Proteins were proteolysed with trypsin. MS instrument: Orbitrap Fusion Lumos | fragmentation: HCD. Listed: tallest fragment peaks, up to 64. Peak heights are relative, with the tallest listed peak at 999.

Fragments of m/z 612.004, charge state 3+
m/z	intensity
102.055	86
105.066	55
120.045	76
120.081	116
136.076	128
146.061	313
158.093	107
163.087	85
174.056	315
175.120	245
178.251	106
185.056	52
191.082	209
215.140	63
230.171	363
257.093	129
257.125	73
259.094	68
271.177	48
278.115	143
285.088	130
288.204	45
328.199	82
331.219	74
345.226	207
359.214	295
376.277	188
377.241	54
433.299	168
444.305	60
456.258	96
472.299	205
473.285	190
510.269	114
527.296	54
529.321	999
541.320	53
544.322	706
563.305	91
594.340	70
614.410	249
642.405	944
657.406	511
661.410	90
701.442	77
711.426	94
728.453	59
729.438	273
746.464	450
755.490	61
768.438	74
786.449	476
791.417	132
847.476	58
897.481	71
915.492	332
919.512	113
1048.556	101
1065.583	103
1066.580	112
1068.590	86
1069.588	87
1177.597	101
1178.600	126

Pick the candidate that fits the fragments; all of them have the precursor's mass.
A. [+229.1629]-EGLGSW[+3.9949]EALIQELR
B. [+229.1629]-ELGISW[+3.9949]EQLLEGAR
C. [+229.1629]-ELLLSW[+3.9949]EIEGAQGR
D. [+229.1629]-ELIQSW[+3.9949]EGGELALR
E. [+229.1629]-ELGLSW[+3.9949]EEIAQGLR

E, which is [+229.1629]-ELGLSW[+3.9949]EEIAQGLR.

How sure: 90%
Peak annotations: y1 = 175.120, y2 = 288.204, y3 = 345.226, y4 = 473.285, y5 = 544.322, y6 = 657.406, y7 = 786.449, y8 = 915.492, b1 = 359.214, b2 = 472.299, b3 = 529.321, b4 = 642.405, b5 = 729.438, b6 = 919.512, b7 = 1048.556, b8 = 1177.597, y1-NH3 = 158.093, y2-NH3 = 271.177, y3-NH3 = 328.199, y4-NH3 = 456.258, y5-NH3 = 527.296, y7-H2O = 768.438, y8-H2O = 897.481, b5-H2O = 711.426, a1 = 331.219, a2 = 444.305, a4 = 614.410, a5 = 701.442, internal-AQG = 257.125, internal-EE = 259.094, internal-SW[+3.9949] = 278.115, imm E = 102.055, cleaved tag = 230.171, b8 13C = 1178.600